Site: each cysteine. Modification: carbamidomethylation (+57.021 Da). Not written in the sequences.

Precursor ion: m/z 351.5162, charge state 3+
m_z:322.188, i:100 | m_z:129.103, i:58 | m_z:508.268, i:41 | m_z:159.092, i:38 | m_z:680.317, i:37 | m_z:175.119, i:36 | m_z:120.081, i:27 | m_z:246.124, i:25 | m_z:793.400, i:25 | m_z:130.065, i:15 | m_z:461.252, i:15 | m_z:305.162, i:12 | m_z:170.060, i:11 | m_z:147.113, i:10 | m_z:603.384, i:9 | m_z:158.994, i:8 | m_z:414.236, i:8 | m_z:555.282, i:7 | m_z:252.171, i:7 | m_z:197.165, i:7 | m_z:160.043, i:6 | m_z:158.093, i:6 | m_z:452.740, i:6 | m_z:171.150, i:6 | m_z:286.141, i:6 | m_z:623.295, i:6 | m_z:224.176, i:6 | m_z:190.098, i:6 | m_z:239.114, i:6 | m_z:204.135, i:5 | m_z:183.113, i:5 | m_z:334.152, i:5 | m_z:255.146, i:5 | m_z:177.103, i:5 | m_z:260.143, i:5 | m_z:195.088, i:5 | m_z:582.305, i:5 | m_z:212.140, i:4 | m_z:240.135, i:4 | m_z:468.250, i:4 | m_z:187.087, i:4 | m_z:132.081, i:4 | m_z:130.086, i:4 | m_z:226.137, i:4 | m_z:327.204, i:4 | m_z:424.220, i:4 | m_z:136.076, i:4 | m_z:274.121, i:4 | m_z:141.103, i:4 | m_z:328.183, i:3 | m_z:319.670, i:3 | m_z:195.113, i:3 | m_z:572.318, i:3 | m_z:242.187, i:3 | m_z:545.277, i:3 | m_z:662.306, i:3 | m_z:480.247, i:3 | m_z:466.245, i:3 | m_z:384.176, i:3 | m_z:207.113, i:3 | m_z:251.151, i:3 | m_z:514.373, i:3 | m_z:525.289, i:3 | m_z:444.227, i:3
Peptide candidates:
* MKLGDWFR, 99%
Elemental formula: C49H73N13O11S
Monoisotopic mass: 1051.5273 Da
Bonds covered: 7 of 7
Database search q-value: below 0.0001
Protein's organism: Mus musculus
Order taken from the database: none
Annotation:
m_z:322.188, i:100, ann:y2 | m_z:129.103, i:58, ann:none | m_z:508.268, i:41, ann:y3 | m_z:159.092, i:38, ann:immonium W | m_z:680.317, i:37, ann:y5 | m_z:175.119, i:36, ann:y1 | m_z:120.081, i:27, ann:immonium F | m_z:246.124, i:25, ann:y3-NH3²⁺ | m_z:793.400, i:25, ann:y6 | m_z:130.065, i:15, ann:none | m_z:461.252, i:15, ann:y7²⁺ | m_z:305.162, i:12, ann:y2-NH3 | m_z:170.060, i:11, ann:none | m_z:147.113, i:10, ann:none | m_z:603.384, i:9, ann:none | m_z:158.994, i:8, ann:none | m_z:414.236, i:8, ann:internal KLGD | m_z:555.282, i:7, ann:none | m_z:252.171, i:7, ann:none | m_z:197.165, i:7, ann:none | m_z:160.043, i:6, ann:none | m_z:158.093, i:6, ann:y1-NH3 | m_z:452.740, i:6, ann:y7-NH3²⁺ | m_z:171.150, i:6, ann:none | m_z:286.141, i:6, ann:internal LGD | m_z:623.295, i:6, ann:y4 | m_z:224.176, i:6, ann:none | m_z:190.098, i:6, ann:none | m_z:239.114, i:6, ann:none | m_z:204.135, i:5, ann:none | m_z:183.113, i:5, ann:none | m_z:334.152, i:5, ann:none | m_z:255.146, i:5, ann:none | m_z:177.103, i:5, ann:none | m_z:260.143, i:5, ann:b2 | m_z:195.088, i:5, ann:none | m_z:582.305, i:5, ann:none | m_z:212.140, i:4, ann:none | m_z:240.135, i:4, ann:none | m_z:468.250, i:4, ann:none | m_z:187.087, i:4, ann:none | m_z:132.081, i:4, ann:none | m_z:130.086, i:4, ann:none | m_z:226.137, i:4, ann:none | m_z:327.204, i:4, ann:none | m_z:424.220, i:4, ann:none | m_z:136.076, i:4, ann:none | m_z:274.121, i:4, ann:none | m_z:141.103, i:4, ann:none | m_z:328.183, i:3, ann:none | m_z:319.670, i:3, ann:none | m_z:195.113, i:3, ann:none | m_z:572.318, i:3, ann:none | m_z:242.187, i:3, ann:internal KL | m_z:545.277, i:3, ann:b5 | m_z:662.306, i:3, ann:y5-H2O | m_z:480.247, i:3, ann:none | m_z:466.245, i:3, ann:none | m_z:384.176, i:3, ann:none | m_z:207.113, i:3, ann:b4-NH3²⁺ | m_z:251.151, i:3, ann:none | m_z:514.373, i:3, ann:none | m_z:525.289, i:3, ann:none | m_z:444.227, i:3, ann:none

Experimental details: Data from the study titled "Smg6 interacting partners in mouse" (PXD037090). The sample was taken from Mus musculus. Sample details: material: chromatoid body from testis; genotype: control (Smg6 floxed, Ngn3-Cre negative); extract: DDX4 immunoprecipitation (chromatoid body isolation). The digesting enzyme was trypsin. Spectra were recorded on LTQ Orbitrap Elite using HCD fragmentation.